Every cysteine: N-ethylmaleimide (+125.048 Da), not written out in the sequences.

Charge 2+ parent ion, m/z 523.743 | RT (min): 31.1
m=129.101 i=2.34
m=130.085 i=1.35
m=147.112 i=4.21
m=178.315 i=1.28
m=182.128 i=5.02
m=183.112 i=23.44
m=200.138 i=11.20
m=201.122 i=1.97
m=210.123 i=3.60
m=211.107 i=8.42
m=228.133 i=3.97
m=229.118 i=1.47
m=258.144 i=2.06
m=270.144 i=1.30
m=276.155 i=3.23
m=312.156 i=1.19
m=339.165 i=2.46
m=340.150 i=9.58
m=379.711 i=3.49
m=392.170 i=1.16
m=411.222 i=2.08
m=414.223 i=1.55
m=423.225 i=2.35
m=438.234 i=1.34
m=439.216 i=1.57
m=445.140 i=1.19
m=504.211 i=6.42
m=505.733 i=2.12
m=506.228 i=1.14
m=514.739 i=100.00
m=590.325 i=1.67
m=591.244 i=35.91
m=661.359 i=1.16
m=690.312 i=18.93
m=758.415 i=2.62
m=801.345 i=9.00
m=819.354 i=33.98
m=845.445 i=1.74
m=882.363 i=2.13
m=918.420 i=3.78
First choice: QVEVSCEK
P(correct): 99%
Other contenders: n/a
Formula: C43H71N11O17S | Share of listed intensity explained: 83% | Precursor neutral mass: 1045.471 Da
Fragment ions: y1 at 147.11 | y2 at 276.16 | y3 at 504.21 | y4 at 591.24 | y5 at 690.31 | y6 at 819.35 | y7 at 918.42 | b2 at 228.13 | y1-H2O at 129.10 | y1-NH3 at 130.09 | y2-H2O at 258.14 | y6-H2O at 801.35 | b2-H2O at 210.12 | b2-NH3 at 211.11 | b3-H2O at 339.17 | b3-NH3 at 340.15 | b4-H2O at 438.23 | b4-NH3 at 439.22 | b7-H2O at 882.36 | a2 at 200.14 | precursor-H2O++ at 514.74 | int. VE at 229.12 | int. SCE at 445.14
Probable co-eluting peptide: LSSPATLNSR, charge 2, m/z 523.28; its peaks: b2 at 201.12 | y5 at 590.33 | y6 at 661.36 | y7 at 758.42 | y8 at 845.45

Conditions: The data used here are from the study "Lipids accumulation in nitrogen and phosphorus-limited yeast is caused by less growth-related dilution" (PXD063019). The study's record names Yarrowia lipolytica and Rhodotorula toruloides. Sample details: strain: IFO0880; material: cells; method: label-free data-dependent acquisition, Orbitrap Fusion Lumos. Digest: trypsin. Dissociation method: HCD.